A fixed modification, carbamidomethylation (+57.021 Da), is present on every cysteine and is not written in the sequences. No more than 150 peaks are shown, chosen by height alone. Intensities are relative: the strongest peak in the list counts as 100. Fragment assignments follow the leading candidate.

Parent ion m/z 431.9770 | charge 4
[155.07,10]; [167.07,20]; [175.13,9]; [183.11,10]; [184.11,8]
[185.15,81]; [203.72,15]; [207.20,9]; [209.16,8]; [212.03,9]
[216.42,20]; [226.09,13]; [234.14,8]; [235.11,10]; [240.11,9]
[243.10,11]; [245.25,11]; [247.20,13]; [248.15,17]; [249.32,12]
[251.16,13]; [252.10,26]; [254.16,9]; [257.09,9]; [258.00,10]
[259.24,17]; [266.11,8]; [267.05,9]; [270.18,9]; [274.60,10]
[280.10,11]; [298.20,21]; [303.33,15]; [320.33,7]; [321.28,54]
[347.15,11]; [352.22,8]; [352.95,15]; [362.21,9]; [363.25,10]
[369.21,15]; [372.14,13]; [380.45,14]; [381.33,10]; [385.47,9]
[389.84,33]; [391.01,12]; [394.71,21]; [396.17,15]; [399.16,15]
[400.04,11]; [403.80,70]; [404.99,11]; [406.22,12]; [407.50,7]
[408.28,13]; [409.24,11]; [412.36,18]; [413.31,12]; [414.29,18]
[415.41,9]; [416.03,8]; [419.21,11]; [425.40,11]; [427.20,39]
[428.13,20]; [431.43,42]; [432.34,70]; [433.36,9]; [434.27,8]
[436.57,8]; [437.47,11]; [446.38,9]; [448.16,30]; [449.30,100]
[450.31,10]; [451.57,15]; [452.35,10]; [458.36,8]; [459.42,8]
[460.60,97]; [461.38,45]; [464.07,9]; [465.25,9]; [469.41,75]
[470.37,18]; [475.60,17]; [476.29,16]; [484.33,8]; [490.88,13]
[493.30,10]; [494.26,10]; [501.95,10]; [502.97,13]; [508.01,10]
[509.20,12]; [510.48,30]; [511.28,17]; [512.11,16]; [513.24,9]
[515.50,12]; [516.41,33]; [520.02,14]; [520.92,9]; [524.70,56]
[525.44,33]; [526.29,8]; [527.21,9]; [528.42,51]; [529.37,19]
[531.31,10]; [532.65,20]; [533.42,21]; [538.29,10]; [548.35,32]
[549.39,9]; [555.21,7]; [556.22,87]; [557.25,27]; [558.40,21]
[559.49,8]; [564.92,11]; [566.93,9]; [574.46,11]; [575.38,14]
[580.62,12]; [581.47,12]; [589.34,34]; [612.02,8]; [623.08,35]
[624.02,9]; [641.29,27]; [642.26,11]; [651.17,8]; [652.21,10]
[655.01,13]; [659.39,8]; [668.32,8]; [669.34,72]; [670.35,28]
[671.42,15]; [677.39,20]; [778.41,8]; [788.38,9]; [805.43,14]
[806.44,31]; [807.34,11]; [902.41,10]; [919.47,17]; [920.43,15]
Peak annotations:
y1 +R[Label:13C(6)15N(4)] 185.15
y2 +K[Label:13C(6)15N(2)] 321.28
y3 +Q 449.30
y4 +V 548.35
y5 +E 677.39
y6 +Q 805.43
y7 +N 919.47
b2 +R[Label:13C(6)15N(4)]M 298.20
b3 +E 427.20
b4 +E 556.22
b5 +L 669.34
b6 +H 806.44
b8++ +NQ 524.70
b9++ +E 589.34
y5-H2O 659.39
b2-H2O 280.10
a2 270.18
y7++ or b7++ 460.60
y3 isotope 450.31
y4 isotope 549.39
b4 isotope 557.25
b5 isotope 670.35
b6 isotope 807.34
Peptide call: R[Label:13C(6)15N(4)]MEELHNQEVQK[Label:13C(6)15N(2)]R[Label:13C(6)15N(4)] - secure, 99%
Formula: C51[13C]18H117N15[15N]10O23S
Error: +0.4 ppm
Share of listed intensity explained: 31%
Backbone bonds with an ion: 11 of 12
Protein: Non-POU domain-containing octamer-binding protein (NONO, Q15233)
Species: Homo sapiens
Neutral mass: 1723.879 Da

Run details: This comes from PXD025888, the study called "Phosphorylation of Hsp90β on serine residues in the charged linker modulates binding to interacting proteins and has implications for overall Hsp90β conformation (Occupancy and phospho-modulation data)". The sample is from Homo sapiens. Instrument used: Orbitrap Fusion. MS2 resolution: low (0.5 m/z tolerance).